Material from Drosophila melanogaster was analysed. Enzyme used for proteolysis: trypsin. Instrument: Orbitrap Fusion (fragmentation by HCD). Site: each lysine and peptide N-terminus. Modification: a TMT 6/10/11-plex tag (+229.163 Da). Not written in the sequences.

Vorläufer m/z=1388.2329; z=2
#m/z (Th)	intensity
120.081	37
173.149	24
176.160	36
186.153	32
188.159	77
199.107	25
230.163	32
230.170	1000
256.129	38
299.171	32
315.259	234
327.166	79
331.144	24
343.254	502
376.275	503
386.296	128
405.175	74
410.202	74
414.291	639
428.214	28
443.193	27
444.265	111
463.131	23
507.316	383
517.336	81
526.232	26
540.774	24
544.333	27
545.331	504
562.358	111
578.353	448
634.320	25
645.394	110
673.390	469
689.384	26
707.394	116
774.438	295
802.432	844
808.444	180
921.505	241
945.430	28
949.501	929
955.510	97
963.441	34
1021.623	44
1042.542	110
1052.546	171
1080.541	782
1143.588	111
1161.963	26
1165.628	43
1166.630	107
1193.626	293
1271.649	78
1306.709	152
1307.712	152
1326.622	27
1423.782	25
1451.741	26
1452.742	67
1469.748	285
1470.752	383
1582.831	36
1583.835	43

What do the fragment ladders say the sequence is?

The precursor sits at m/z 1388.2329 with charge 2+, so the neutral mass is 2774.451 Da.

y series, reading in from the C-terminus, initial value water plus a proton (19.018):
y1 376.275: +357.257 = K(+229.16)
y2 507.316: +131.041 = M
y3 578.353: +71.037 = A
y4 707.394: +129.041 = E
y5 808.444: +101.050 = T
y6 955.510: +147.066 = F
y7 1042.542: +87.032 = S
y8 1143.588: +101.046 = T
y ion 1271.649: +128.061 = possibly Q, or A + G (order not shown)
y ion 1469.748: +198.099 = possibly P + T (order not shown)
y ion 1582.831: +113.083 = L/I
Gap between the last y ion and the whole peptide (MH+): 1192.63 = a gap, not read here

b ions: N-terminus first, starting mass one proton (1.007):
b1 343.254: +342.247 = L/I with the terminal +229.16
b2 414.291: +71.037 = A
b3 545.331: +131.040 = M
b4 673.390: +128.059 = Q
b5 802.432: +129.042 = E
b6 949.501: +147.069 = F
b7 1080.541: +131.040 = M
b8 1193.626: +113.085 = L/I
b9 1306.709: +113.083 = L/I

Sequence with mass gaps: LAMQEFMLL<198.099><128.061>TSFTEAMK. I and L are not distinguished.

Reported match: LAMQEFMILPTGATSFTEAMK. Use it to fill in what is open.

Gap 198.099 -> PT (198.100)
Gap 128.061 -> GA (128.059)
Peptide mass: 2774.446 Da (calculated).

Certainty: 99%
Annotation: imm. F = 120.081 | int. PT = 199.107 | cleaved tag = 230.170 | int. PTG = 256.129 | a1 = 315.259 | int. PTGA = 327.166 | int. AMQ = 331.144 | b1 = 343.254 | y1 = 376.275 | a2 = 386.296 | int. QEF = 405.175 | b2 = 414.291 | int. PTGAT = 428.214 | y2 = 507.316 | a3 = 517.336 | b3 = 545.331 | y3 = 578.353 | a4 = 645.394 | b4 = 673.390 | y4-H2O = 689.384 | y4 = 707.394 | a5 = 774.438 | b5 = 802.432 | y5 = 808.444 | a6 = 921.505 | b6 = 949.501 | y6 = 955.510 | y7 = 1042.542 | a7 = 1052.546 | b7 = 1080.541 | y8 = 1143.588 | a8 = 1165.628 | b8 = 1193.626 | y10 = 1271.649 | b9 = 1306.709 | b9 isotope = 1307.712 | y12-H2O = 1451.741 | y12 = 1469.748 | y12 isotope = 1470.752 | y13 = 1582.831 | y13 isotope = 1583.835